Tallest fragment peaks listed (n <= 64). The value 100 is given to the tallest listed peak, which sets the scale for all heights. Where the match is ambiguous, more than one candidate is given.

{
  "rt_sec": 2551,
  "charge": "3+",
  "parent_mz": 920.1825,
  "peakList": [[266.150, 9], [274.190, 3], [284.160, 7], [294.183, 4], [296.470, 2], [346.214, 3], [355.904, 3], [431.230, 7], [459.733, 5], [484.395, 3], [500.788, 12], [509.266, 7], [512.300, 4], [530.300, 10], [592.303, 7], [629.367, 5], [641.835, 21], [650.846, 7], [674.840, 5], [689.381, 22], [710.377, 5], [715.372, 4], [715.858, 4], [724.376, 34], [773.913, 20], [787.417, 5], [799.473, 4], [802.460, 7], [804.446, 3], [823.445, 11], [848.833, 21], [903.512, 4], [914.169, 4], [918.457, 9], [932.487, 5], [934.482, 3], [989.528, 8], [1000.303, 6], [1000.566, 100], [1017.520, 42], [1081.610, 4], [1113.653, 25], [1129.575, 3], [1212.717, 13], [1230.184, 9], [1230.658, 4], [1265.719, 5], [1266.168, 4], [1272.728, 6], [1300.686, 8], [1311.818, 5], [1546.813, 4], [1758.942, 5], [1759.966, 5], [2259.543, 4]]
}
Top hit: QRLPEYMVPSVFVVLPTLPLSTSGK
Estimated probability: 90%
Modified residues: none | Elemental formula: C128H208N30O35S | Theoretical neutral mass: 2757.5139 Da | Precursor mass error: +4.3 ppm | Share of listed intensity explained: 78% | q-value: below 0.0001 | Order not fixed by the main ion series: Q1-Y6, P9-V11, P19-K25
Explained peaks:
ion	m/z
y7	689.38
y8	802.46
y9	903.51
y10	1000.57
y10^2	500.79
y11	1113.65
y12	1212.72
b6	787.42
b7	918.46
b7^2	459.73
b8	1017.52
b8^2	509.27
b11	1300.69
b11^2	650.85
b12^2	724.38
b13	1546.81
b13^2	773.91
b14^2	823.45
b15	1758.94
b10-H2O^2	592.30
b11-H2O^2	641.84
b12-H2O^2	715.37
b12-NH3^2	715.86
a8	989.53
prec-H2O^3	914.17
int. VPS-H2O	266.15
int. VPS	284.16
int. VFV	346.21
int. PSVF	431.23
int. PSVFV	530.30
int. PSVFVV	629.37

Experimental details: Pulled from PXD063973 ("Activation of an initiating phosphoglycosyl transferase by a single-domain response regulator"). Sample from Myxococcus xanthus DK 1622. Cells grown exponentially in 1% CTT broth; whole-cell SLS lysis, trypsin digest and DIA, or biotin labelling, streptavidin pull-down and on-bead digest with DDA; nanoLC C18, Orbitrap Exploris 480, HCD. Recorded for this sample: strain: DK1622 background; material: cells. Proteins were digested with trypsin. These are HCD spectra acquired on Orbitrap Exploris 480.